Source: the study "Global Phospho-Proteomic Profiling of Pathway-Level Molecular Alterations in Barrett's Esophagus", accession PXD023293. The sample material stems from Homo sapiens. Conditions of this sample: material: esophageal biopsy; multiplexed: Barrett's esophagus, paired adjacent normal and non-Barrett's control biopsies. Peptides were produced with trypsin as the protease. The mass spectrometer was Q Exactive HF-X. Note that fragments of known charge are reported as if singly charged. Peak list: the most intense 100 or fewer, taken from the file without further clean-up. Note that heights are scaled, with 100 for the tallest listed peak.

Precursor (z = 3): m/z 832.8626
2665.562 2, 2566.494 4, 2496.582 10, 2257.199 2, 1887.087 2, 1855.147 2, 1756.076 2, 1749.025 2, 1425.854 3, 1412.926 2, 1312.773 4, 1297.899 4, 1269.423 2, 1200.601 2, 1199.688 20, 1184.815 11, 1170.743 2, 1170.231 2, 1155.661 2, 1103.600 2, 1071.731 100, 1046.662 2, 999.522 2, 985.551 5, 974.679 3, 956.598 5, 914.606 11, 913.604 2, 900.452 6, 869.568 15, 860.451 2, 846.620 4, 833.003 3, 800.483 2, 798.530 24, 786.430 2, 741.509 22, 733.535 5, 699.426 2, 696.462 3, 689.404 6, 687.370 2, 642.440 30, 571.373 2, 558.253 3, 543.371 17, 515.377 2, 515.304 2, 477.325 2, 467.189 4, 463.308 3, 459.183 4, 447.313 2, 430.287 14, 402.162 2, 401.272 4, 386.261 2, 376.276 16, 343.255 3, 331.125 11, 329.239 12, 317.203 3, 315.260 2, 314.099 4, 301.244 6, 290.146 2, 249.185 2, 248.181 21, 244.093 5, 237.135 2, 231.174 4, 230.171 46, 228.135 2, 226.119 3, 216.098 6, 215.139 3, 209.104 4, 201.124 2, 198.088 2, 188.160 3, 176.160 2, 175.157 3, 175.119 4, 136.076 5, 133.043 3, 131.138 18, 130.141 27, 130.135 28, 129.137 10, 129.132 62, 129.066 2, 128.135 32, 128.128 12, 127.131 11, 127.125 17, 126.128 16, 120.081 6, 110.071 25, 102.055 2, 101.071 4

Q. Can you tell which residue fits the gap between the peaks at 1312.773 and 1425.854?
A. Subtraction gives 113.081, which matches the residue mass of leucine or isoleucine (L/I) (113.084).

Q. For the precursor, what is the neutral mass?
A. A neutral mass of 2495.566 Da follows from (m/z − 1.00728) × 3.

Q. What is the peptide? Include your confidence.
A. [+229.1629]-VTLVVGASQDIIPQLK[+229.1629]K[+229.1629] 99%

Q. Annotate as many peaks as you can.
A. 376.276 = y_1; 733.535 = y_2; 846.620 = y_3; 974.679 = y_4; 1071.731 = y_5; 1184.815 = y_6; 1297.899 = y_7; 1412.926 = y_8; 1756.076 = y_12; 1855.147 = y_13; 329.239 = b_1; 430.287 = b_2; 543.371 = b_3; 642.440 = b_4; 741.509 = b_5; 798.530 = b_6; 869.568 = b_7; 956.598 = b_8; 1199.688 = b_10; 1312.773 = b_11; 1425.854 = b_12; 301.244 = a_1; 515.377 = a_3; 2496.582 = precursor; 129.066 = int GA; 198.088 = int SQ-H2O; 215.139 = int TL; 216.098 = int SQ; 226.119 = int PQ; 228.135 = int VGA; 244.093 = int QD; 331.125 = int SQD; 402.162 = int ASQD; 696.462 = int PQLK[+229.1629]; 101.071 = immonium Q; 230.171 = tag ion; 126.128 = reporter; 127.125 = reporter; 127.131 = reporter; 128.128 = reporter; 128.135 = reporter; 129.132 = reporter; 129.137 = reporter; 130.135 = reporter; 130.141 = reporter; 131.138 = reporter; 231.174 = tag ion+i

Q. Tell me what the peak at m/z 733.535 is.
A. For m/z 733.535, the assignment is y_2: the last 2 residues (KK), charge 1+.

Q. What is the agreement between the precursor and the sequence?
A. The m/z should be 832.8626 in theory, so the error is 0.0 ppm.

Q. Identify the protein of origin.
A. Catechol O-methyltransferase (COMT, P21964), residues 162 to 178.